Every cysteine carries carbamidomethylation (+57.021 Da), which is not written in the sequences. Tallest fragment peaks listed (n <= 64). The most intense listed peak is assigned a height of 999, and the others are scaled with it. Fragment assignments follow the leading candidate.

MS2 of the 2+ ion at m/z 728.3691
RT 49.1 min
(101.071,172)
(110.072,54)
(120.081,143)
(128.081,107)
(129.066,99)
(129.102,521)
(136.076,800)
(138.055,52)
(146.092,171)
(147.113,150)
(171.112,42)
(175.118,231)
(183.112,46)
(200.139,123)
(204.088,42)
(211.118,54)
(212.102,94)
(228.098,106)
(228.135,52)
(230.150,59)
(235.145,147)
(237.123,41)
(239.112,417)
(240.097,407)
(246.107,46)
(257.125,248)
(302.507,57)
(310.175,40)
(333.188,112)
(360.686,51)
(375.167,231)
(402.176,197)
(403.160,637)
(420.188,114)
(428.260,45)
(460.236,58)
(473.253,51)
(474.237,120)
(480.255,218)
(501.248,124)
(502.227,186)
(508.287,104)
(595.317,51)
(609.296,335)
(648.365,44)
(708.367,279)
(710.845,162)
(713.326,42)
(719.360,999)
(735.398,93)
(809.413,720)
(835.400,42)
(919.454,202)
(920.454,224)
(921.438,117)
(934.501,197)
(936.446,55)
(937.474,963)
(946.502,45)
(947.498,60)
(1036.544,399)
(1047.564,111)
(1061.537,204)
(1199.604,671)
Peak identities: 175.118 y1 +R; 333.188 y3 +TG; 480.255 y4 +F; 609.296 y5 +E; 708.367 y6 +V; 809.413 y7 +T; 937.474 y8 +Q; 1036.544 y9 +V; 1199.604 y10 +Y; 257.125 b2 +QQ; 420.188 b3 +Y; 919.454 y8-H2O; 920.454 y8-NH3; 460.236 y8-H2O 2+; 239.112 b2-H2O; 240.097 b2-NH3; 402.176 b3-H2O; 403.160 b3-NH3; 501.248 b4-H2O; 502.227 b4-NH3; 101.071 a1; 719.360 p-H2O 2+; 200.139 int VQ-CO; 228.135 int VQ; 120.081 imm F; 136.076 imm Y
Peptide: QQYVQTVEFTGR, probability 90%
Modifications: none; Monoisotopic mass: 1454.7154 Da; Share of listed intensity explained: 71%; Backbone bonds with an ion: 9 of 11; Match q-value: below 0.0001; Protein match: Enhancer of mRNA-decapping protein 4 (A0A7M7QHE3)

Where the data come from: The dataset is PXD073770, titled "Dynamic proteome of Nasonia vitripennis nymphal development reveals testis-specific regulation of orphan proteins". The material is from Nasonia vitripennis. Protein cleavage by trypsin. The data come from Q Exactive HF.